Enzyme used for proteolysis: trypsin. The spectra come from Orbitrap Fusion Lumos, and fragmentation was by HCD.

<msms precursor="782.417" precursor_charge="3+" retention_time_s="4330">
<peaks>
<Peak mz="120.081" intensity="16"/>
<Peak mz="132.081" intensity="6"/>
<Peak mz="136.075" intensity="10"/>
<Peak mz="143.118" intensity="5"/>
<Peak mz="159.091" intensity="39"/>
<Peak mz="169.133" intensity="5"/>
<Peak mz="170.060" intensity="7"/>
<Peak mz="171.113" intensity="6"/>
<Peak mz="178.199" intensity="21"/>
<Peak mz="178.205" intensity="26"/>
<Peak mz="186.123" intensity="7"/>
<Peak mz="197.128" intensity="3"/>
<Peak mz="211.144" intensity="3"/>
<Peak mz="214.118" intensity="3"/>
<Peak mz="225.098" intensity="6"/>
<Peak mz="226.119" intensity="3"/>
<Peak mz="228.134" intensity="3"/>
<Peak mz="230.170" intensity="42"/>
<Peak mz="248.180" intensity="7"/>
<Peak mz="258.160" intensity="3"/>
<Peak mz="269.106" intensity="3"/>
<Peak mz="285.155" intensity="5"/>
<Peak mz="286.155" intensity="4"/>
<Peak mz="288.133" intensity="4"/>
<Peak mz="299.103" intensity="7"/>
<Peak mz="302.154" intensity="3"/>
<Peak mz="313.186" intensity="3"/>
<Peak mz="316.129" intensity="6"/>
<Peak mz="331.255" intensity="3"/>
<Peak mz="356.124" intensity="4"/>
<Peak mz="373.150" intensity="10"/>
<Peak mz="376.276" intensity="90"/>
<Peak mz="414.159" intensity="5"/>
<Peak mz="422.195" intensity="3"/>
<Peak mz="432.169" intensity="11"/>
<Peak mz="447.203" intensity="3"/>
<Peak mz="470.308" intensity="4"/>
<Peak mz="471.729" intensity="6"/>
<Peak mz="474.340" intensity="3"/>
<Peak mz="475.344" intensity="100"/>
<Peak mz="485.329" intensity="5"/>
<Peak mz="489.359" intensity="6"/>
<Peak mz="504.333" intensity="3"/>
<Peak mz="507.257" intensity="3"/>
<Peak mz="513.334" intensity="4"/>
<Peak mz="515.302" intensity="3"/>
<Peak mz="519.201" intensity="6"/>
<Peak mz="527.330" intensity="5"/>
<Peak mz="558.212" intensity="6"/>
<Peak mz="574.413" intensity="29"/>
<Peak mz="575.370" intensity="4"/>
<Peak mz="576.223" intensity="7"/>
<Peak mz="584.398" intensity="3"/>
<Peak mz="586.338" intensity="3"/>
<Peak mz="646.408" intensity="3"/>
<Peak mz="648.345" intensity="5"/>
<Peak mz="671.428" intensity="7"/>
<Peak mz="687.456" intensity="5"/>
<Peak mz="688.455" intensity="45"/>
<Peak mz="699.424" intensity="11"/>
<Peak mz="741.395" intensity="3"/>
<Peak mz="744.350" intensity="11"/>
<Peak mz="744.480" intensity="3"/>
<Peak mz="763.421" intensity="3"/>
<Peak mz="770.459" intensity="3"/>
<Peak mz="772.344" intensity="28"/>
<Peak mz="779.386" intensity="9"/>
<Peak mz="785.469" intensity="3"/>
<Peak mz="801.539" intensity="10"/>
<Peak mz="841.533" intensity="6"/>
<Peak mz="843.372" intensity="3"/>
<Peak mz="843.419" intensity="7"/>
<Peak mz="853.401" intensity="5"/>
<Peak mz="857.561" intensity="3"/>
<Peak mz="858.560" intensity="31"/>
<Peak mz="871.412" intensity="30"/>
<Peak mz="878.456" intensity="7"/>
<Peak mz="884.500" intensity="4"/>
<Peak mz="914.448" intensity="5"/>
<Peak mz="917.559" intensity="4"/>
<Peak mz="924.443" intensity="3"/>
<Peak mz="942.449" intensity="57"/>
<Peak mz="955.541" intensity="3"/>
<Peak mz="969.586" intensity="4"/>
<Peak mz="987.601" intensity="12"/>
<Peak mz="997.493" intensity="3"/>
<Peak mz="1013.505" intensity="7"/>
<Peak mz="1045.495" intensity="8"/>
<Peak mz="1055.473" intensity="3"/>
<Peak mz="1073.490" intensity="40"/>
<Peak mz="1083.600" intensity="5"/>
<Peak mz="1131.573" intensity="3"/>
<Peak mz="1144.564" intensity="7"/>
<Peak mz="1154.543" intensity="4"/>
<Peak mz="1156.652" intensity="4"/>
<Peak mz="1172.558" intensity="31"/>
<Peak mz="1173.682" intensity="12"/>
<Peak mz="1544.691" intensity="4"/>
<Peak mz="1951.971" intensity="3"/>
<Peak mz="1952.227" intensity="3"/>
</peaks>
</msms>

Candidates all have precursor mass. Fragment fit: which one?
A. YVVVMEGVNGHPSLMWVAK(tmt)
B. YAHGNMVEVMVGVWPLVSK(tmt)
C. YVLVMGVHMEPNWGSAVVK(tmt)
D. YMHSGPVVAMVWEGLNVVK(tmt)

D; YMHSGPVVAMVWEGLNVVK(tmt).

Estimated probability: 0.99
Annotated peaks:
ion	m/z
y1	376.276
y2	475.344
y3	574.413
y4	688.455
y5	801.539
y6	858.560
y7	987.601
y8	1173.682
b3	432.169
b4	519.201
b5	576.223
b7	772.344
b8	871.412
b9	942.449
b9^2	471.729
b10	1073.490
b11	1172.558
b13^2	744.350
b14	1544.691
y4-NH3	671.428
y6-NH3	841.533
y7-H2O	969.586
y8-NH3	1156.652
b3-H2O	414.159
b5-H2O	558.212
b8-H2O	853.401
b9-H2O	924.443
b10-H2O	1055.473
b11-H2O	1154.543
b18-H2O	1951.971
a8	843.419
a10	1045.495
a11	1144.564
internal VA-CO	143.118
internal PV-CO	169.133
internal VA	171.113
internal NV-CO	186.123
internal PV	197.128
internal NV	214.118
internal HS	225.098
internal LN	228.134
internal VW-CO	258.160
internal MH	269.106
internal GLN	285.155
internal VW	286.155
internal WE-CO	288.133
internal VAM	302.154
internal NVV	313.186
internal WE	316.129
internal WEG	373.150
imm. Y	136.075
imm. W	159.091
cleaved tag	230.170